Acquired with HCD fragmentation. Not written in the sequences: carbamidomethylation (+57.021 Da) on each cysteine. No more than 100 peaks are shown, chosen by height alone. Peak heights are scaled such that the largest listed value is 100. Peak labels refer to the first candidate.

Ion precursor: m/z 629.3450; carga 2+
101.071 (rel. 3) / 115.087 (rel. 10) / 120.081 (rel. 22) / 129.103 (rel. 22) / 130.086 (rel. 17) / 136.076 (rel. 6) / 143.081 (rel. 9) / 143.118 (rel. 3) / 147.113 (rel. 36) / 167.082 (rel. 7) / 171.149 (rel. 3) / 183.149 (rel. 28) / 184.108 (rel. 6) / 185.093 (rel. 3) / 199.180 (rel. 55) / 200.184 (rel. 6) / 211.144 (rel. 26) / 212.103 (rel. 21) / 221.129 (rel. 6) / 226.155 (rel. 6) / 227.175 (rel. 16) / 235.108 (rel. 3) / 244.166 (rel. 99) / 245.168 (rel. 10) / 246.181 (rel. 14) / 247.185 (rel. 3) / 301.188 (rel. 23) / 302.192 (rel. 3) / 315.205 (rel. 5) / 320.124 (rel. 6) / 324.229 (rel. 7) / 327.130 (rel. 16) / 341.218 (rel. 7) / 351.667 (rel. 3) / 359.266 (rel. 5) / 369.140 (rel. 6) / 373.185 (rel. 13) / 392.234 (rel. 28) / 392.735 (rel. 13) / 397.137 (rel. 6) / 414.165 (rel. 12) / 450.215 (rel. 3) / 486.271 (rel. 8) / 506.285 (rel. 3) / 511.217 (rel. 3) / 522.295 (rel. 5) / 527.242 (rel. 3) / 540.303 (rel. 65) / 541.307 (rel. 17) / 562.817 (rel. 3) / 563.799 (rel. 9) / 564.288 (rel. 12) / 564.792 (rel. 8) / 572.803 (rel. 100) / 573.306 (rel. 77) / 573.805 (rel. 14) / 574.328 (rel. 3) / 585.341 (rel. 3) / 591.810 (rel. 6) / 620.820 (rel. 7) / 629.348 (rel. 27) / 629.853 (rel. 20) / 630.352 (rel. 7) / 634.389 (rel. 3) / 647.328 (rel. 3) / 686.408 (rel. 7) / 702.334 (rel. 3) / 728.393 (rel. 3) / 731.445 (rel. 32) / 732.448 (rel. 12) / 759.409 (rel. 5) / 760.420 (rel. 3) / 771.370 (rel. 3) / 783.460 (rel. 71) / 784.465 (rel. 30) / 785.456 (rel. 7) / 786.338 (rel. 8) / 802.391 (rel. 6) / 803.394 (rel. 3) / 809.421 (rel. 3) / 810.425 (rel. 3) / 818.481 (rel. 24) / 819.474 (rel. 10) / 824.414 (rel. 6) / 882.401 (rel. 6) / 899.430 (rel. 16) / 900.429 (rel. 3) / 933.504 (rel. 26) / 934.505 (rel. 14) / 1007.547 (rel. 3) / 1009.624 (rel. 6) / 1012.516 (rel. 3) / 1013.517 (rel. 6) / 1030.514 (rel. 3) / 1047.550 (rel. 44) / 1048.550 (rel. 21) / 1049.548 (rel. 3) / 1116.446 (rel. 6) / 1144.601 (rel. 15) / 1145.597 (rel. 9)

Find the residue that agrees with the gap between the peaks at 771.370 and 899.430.
Spacing 128.060 -> glutamine (Q), residue mass 128.059.

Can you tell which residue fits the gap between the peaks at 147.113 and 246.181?
The step is 99.068; valine (V) has residue mass 99.068 and matches it.

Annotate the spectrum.
147.113 is y1, 246.181 is y2, 359.266 is y3, 634.389 is y5, 731.445 is y6, 818.481 is y7, 933.504 is y8, 1047.550 is y9, 1144.601 is y10, 572.803 is y10++, 211.144 is b2, 527.242 is b5, 771.370 is b7, 899.430 is b8, 1012.516 is b9, 129.103 is y1-H2O, 130.086 is y1-NH3, 1030.514 is y9-NH3, 563.799 is y10-H2O++, 564.288 is y10-NH3++, 882.401 is b8-NH3, 183.149 is a2, 629.348 is prec++, 327.130 is internal PND, 341.218 is internal QIV, 373.185 is internal PFQ, 414.165 is internal PNDS, 486.271 is internal PFQI, 511.217 is internal PNDSP, 585.341 is internal PFQIV, 101.071 is imm(Q), 120.081 is imm(F), 247.185 is y2 isotope, 564.792 is y10-NH3++ isotope, 573.306 is y10++ isotope, 573.805 is y10++ 2nd isotope, 629.853 is prec++ isotope, 630.352 is prec++ 2nd isotope, 732.448 is y6 isotope, 900.429 is b8 isotope, 934.505 is y8 isotope, 1048.550 is y9 isotope, 1049.548 is y9 2nd isotope, 1145.597 is y10 isotope

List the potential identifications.
  IPNDSPFQIVK | 99%

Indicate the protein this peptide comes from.
Arginase-1 (ARG1, P05089), residues 58 to 68.

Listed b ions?
b2, b5, b7, b8 and b9.

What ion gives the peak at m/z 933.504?
The ion at m/z 933.504 is y8, corresponding to the last 8 residues (DSPFQIVK), charge 1+.

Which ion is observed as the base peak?
The peak at m/z 572.803 is y10++: the last 10 residues (PNDSPFQIVK), charge 2+.